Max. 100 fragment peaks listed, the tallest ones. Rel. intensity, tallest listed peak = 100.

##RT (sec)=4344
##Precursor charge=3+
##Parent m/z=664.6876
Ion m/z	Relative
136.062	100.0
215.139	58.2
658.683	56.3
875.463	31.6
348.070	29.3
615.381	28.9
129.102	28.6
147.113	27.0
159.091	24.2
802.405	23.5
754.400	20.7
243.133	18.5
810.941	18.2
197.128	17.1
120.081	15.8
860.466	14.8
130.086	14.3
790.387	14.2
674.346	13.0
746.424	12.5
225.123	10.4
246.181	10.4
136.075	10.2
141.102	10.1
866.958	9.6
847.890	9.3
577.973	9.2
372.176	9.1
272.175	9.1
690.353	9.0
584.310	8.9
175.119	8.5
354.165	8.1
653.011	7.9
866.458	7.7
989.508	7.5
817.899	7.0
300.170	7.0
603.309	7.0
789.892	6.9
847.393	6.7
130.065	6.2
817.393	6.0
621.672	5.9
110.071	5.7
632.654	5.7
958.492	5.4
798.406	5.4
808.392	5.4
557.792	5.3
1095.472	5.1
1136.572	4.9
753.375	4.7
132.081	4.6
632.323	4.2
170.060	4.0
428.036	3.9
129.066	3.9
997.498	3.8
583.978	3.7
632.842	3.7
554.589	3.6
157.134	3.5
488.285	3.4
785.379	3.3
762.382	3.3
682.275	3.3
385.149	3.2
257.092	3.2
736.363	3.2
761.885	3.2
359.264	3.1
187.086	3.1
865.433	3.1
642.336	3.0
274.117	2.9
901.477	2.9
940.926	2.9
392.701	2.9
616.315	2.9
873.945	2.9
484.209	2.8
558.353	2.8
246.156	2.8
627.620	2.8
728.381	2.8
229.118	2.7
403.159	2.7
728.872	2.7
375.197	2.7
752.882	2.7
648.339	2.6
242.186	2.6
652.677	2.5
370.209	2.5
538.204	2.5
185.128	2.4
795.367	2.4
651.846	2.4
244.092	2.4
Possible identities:
- EIELKDKFENMGAQLVK (99%)
Monoisotopic mass: 1991.0398 Da; Mass error: +0.6 ppm; Bonds covered: 15 of 16; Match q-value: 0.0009; From protein: Chaperonin GroEL (groEL, P30718); Location: 59-75; Neutral mass: 1991.041 Da; Stretches of unproven order: G12-A13
Peaks accounted for: 120.081 = immonium F, 129.066 = int GA, 129.102 = y1-H2O, 130.086 = y1-NH3, 147.113 = y1, 215.139 = a2, 225.123 = b2-H2O, 242.186 = int LK, 243.133 = b2, 244.092 = int EN, 246.181 = y2, 354.165 = b3-H2O, 359.264 = y3, 370.209 = int GAQL, 372.176 = b3, 557.792 = b9-H2O^2, 583.978 = y15^3, 615.381 = y6, 621.672 = y16^3, 632.842 = y11^2, 658.683 = p-H2O^3, 690.353 = y12^2, 728.381 = b6, 746.424 = y7, 753.375 = b13^2, 754.400 = y13^2, 808.392 = b14-H2O^2, 810.941 = y14^2, 817.393 = b14^2, 817.899 = b14^2 13C, 860.466 = y8, 865.433 = b15-NH3^2, 866.458 = y15-H2O^2, 866.958 = y15-NH3^2, 873.945 = b15^2, 875.463 = y15^2, 989.508 = y9, 1136.572 = y10

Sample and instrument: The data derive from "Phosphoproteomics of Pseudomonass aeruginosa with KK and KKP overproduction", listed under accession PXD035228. Sample: Pseudomonas aeruginosa PAO1. Conditions of this sample: strain: PAO1; genotype: overexpression of pfkA-pfkB-pfpC (KKP) from pHERD20T; treatment: L-arabinose induction; medium: LB with ampicillin. Digestion was done with trypsin. These are HCD spectra acquired on Q Exactive HF.